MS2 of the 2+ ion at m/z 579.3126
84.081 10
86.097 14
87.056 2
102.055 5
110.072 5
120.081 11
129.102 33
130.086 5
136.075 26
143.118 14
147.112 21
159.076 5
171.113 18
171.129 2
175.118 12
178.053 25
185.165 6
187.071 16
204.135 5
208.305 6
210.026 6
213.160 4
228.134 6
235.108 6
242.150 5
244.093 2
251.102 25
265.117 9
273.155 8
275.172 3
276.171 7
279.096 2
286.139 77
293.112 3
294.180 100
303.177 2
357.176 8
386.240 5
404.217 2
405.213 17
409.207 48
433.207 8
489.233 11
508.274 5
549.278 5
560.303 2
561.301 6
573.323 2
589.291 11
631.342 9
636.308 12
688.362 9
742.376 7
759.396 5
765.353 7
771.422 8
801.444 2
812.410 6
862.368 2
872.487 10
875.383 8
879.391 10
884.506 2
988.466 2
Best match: DAVIQAGVEAGK (99%)
Modifications: none
Elemental formula: C49H84N14O18
Error: +1.6 ppm
Share of listed intensity explained: 33%
Protein's organism: Amycolatopsis mediterranei
Precursor neutral mass: 1156.611 Da
Residues the ladder does not order: D1-A2, G7-V8
Fragment assignments: 147.112 [y1]; 204.135 [y2]; 275.172 [y3]; 404.217 [y4]; 560.303 [y6]; 631.342 [y7]; 759.396 [y8]; 872.487 [y9]; 187.071 [b2]; 286.139 [b3]; 129.102 [y1-18]; 130.086 [y1-17]; 742.376 [y8-17]; 159.076 [a2]; 228.134 [int(AGV)]; 357.176 [int(AGVE)]; 84.081 [Imm-K-17]; 86.097 [Imm-L/I]; 102.055 [Imm-E]

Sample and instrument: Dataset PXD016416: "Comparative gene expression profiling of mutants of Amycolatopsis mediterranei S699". The material is from Amycolatopsis mediterranei S699. Digestion of the proteins employed trypsin. What were the spectra measured on? Q Exactive.